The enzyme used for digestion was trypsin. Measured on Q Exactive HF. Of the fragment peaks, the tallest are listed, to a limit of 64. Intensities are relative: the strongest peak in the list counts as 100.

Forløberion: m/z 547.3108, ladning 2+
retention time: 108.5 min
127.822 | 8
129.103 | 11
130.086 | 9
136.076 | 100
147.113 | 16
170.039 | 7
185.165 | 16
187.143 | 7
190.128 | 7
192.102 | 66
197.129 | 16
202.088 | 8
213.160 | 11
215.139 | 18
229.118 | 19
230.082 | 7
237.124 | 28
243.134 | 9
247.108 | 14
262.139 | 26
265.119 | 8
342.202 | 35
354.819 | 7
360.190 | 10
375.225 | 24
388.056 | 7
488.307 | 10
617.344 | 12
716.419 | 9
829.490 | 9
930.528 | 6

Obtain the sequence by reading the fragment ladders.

Converting the precursor at m/z 547.3108 (2+) to neutral mass gives 1092.607 Da.

Starting from water plus a proton (19.018), the y series reads from the C-terminus:
y1 147.113: +128.095 = K
y2 262.139: +115.026 = D
y3 375.225: +113.086 = L/I
y4 488.307: +113.082 = L/I
y5 617.344: +129.037 = E
y6 716.419: +99.075 = V
y7 829.490: +113.071 = L/I
From the last y ion to the intact peptide (MH+): 264.12 = a gap (could be T + Y, in either order)

So far the sequence reads <264.12>LVELLDK, with masses in place of the unread parts. Read L as L or I.

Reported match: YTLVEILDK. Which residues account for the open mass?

The gap of 264.12 is YT, calculated 264.111.
Peptide mass: 1092.607 Da (calculated).

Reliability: 99%
Annotated peaks:
m/z 136.076: imm(Y)
m/z 342.202: internal LVE
m/z 237.124: a2
m/z 262.139: y2
m/z 375.225: y3
m/z 229.118: internal VE
m/z 215.139: internal TL
m/z 147.113: y1
m/z 197.129: internal TL-18
m/z 185.165: internal LV-28
m/z 247.108: b2-18
m/z 617.344: y5
m/z 213.160: internal LV
m/z 129.103: y1-18
m/z 488.307: y4
m/z 360.190: b3-18
m/z 829.490: y7
m/z 130.086: y1-17
m/z 243.134: internal EI
m/z 716.419: y6
m/z 265.119: b2
m/z 187.143: internal TL-28